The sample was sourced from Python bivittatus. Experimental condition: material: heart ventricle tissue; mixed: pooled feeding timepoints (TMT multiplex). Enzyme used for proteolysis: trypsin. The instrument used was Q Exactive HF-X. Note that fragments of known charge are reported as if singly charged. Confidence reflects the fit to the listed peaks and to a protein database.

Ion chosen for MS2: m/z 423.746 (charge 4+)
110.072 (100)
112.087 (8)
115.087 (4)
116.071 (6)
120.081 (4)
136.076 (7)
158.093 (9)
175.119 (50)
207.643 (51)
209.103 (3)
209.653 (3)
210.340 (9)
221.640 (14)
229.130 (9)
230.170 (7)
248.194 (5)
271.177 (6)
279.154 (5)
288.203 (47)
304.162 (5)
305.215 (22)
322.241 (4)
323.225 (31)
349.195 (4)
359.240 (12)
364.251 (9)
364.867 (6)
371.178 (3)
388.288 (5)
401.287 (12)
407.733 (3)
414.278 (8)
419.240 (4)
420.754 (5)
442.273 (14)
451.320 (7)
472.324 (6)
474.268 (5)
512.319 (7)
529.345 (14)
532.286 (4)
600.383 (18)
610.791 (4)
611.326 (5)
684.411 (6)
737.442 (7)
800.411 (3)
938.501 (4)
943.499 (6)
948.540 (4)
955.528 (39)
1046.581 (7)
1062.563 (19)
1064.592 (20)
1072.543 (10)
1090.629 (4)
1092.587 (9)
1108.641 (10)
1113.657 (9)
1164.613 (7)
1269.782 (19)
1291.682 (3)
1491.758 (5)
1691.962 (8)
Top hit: [TMTpro]-RLEHN[Deamidated]HAQLLR, probability 0.99
Formula: C67[13C]7H123N23[15N]2O20 | Share of listed intensity explained: 52% | Bond coverage: 7 of 10 | Protein match: Caveolae-associated protein 2 (CAVIN2, A0A9F2N561) | Observed mass: 1690.955 Da | Residues whose order the peaks leave open: R1-H4
Identified fragments: 110.072 imm(H), 112.087 imm(R-17), 158.093 y(1)-17, 175.119 y(1), 209.103 internal-HA, 271.177 y(2)-17, 288.203 y(2), 305.215 intact tag, 364.867 b(6)(3+), 401.287 y(3), 419.240 parent-18(4+), 420.754 b(4)(2+), 512.319 y(4)-17, 529.345 y(4), 600.383 y(5), 737.442 y(6), 938.501 b(5)-17, 955.528 b(5), 1064.592 a(6), 1092.587 b(6), 1291.682 b(8), 1691.962 parent